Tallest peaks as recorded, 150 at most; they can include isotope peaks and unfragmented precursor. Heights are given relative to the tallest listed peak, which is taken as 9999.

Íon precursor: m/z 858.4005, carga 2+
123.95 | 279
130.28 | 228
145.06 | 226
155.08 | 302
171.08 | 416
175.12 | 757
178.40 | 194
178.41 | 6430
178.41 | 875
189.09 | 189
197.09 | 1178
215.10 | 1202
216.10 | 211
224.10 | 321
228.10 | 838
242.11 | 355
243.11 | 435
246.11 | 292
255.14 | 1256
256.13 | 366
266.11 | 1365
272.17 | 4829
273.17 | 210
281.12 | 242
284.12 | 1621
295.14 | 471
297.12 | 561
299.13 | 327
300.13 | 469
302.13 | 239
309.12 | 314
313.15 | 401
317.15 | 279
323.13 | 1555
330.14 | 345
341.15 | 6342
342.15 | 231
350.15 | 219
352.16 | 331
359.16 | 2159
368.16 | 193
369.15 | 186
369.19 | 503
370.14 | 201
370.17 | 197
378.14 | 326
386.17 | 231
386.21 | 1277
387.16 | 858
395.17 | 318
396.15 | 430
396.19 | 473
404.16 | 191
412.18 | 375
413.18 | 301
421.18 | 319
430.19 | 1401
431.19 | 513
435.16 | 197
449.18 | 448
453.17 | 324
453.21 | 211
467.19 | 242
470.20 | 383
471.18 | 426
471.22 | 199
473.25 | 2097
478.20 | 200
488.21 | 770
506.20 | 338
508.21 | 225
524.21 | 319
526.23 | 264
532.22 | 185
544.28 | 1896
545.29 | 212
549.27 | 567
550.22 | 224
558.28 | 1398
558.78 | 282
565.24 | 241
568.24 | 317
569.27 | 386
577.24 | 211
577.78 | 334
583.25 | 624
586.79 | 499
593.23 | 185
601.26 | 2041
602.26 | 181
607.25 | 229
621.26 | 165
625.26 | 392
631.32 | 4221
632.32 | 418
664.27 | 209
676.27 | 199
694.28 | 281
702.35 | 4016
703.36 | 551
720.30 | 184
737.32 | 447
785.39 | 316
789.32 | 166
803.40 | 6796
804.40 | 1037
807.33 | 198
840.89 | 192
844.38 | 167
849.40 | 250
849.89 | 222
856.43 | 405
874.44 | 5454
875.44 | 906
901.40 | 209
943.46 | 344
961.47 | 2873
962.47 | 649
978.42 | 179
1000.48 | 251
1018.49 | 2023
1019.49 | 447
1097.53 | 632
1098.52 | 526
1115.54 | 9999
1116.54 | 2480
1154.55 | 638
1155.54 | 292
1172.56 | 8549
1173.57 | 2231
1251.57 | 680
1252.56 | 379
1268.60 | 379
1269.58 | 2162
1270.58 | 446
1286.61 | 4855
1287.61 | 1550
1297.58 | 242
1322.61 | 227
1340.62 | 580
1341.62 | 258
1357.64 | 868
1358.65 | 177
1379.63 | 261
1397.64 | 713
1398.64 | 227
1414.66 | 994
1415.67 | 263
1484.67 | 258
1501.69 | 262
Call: (ac)-ATSGANGPGSATASASNPR
Reliability: 0.99
Modified residues: acetylation on the N-terminus; Calculated mass: 1714.7871 Da; Precursor error: -0.4 ppm; Explained intensity: 79%; Bonds covered: 17 of 18; Protein's organism: Homo sapiens; Residues whose order the peaks leave open: A1-T2
Identified fragments: 175.12 y1, 272.17 y2, 386.21 y3, 473.25 y4, 544.28 y5, 631.32 y6, 702.35 y7, 803.40 y8, 874.44 y9, 961.47 y10, 1018.49 y11, 1115.54 y12, 558.28 y12(2+), 1172.56 y13, 586.79 y13(2+), 1286.61 y14, 1357.64 y15, 1414.66 y16, 1501.69 y17, 215.10 b2, 302.13 b3, 359.16 b4, 430.19 b5, 601.26 b7, 255.14 y2-NH3, 369.19 y3-NH3, 785.39 y8-H2O, 856.43 y9-H2O, 943.46 y10-H2O, 1000.48 y11-H2O, 1097.53 y12-H2O, 1098.52 y12-NH3, 549.27 y12-H2O(2+), 1154.55 y13-H2O, 577.78 y13-H2O(2+), 1268.60 y14-H2O, 1269.58 y14-NH3, 1340.62 y15-NH3, 1397.64 y16-NH3, 1484.67 y17-NH3, 197.09 b2-H2O, 284.12 b3-H2O, 341.15 b4-H2O, 412.18 b5-H2O, 526.23 b6-H2O, 583.25 b7-H2O, 737.32 b9-H2O, 849.40 p-H2O(2+), 145.06 int SG, 155.08 int GP, 171.08 int TS-H2O, 189.09 int TS, 216.10 int SGA, 224.10 int PGS-H2O, 228.10 int TSG-H2O, 242.11 int PGS, 243.11 int GAN, 246.11 int TSG, 281.12 int SNP-H2O, 299.13 int SNP, 300.13 int GANG, 313.15 int PGSA, 317.15 int TSGA, 330.14 int SGAN, 370.17 int ASNP, 273.17 y2 iso1, 342.15 b4-H2O iso1, 545.29 y5 iso1, 558.78 y12(2+) iso1, 602.26 b7 iso1, 632.32 y6 iso1, 703.36 y7 iso1, 804.40 y8 iso1, 849.89 p-H2O(2+) iso1, 875.44 y9 iso1, 962.47 y10 iso1, 1019.49 y11 iso1, 1116.54 y12 iso1, 1173.57 y13 iso1, 1270.58 y14-NH3 iso1, 1287.61 y14 iso1, 1341.62 y15-NH3 iso1, 1358.65 y15 iso1, 1398.64 y16-NH3 iso1, 1415.67 y16 iso1

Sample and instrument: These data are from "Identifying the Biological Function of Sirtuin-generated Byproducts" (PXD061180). The material is from Homo sapiens. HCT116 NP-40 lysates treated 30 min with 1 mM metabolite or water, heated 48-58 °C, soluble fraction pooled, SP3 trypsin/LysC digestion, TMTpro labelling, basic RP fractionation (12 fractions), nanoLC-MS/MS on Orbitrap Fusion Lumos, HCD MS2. Conditions of this sample: strain: HCT116; material: cell lysate; extract: soluble fraction after 48-58 °C heat gradient; multiplexed treatments: water control, O-acetyl-ADP-ribose, ADP-ribose, nicotinamide, NAD, AMP (1 mM each). Cleaved with trypsin. The measurements used Orbitrap Fusion Lumos as the mass spectrometer and HCD for fragmentation.